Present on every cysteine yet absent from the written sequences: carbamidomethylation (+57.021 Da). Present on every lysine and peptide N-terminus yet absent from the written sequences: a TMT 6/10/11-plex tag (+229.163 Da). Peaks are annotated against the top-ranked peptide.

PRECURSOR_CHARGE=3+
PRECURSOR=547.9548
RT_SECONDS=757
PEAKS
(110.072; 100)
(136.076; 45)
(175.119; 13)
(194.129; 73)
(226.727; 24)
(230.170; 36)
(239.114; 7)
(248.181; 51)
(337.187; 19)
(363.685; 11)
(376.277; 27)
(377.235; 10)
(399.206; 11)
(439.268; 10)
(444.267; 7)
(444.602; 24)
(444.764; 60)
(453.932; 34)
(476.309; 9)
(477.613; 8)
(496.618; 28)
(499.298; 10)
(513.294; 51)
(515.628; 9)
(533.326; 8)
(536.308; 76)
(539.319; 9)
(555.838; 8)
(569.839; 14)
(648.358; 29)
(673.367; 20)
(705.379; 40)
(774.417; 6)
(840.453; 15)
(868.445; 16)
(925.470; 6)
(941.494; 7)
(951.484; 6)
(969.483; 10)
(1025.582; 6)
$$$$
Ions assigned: [(110.07, "imm. H"), (136.08, "imm. Y"), (230.17, "whole tag"), (239.11, "int(TH)"), (337.19, "y3^2"), (376.28, "y1"), (377.24, "b1"), (476.31, "b2"), (533.33, "b3"), (536.31, "y2"), (648.36, "b4"), (673.37, "y3"), (705.38, "b5"), (774.42, "y4"), (840.45, "a6"), (868.45, "b6"), (941.49, "a7"), (951.48, "b7-18"), (969.48, "b7")]
Candidates:
1) FVGDGYTHCK (90%)
Modifications: only the fixed ones
Molecular formula: C68[13C]8H114N16[15N]2O20S
Calculated monoisotopic mass: 1640.8387 Da
Precursor error: +2.4 ppm
Share of listed intensity explained: 51%
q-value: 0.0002
Observed mass: 1640.843 Da

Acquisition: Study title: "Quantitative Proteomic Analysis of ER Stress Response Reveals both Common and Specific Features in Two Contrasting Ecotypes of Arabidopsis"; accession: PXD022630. The sample was sourced from Arabidopsis thaliana. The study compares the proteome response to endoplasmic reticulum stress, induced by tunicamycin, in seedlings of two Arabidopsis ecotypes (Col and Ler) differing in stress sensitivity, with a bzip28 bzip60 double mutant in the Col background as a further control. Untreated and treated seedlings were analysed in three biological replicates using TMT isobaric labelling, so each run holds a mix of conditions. Conditions of this sample: material: whole seedlings. The enzyme used for digestion was trypsin. The spectra come from Q Exactive, and fragmentation was by HCD.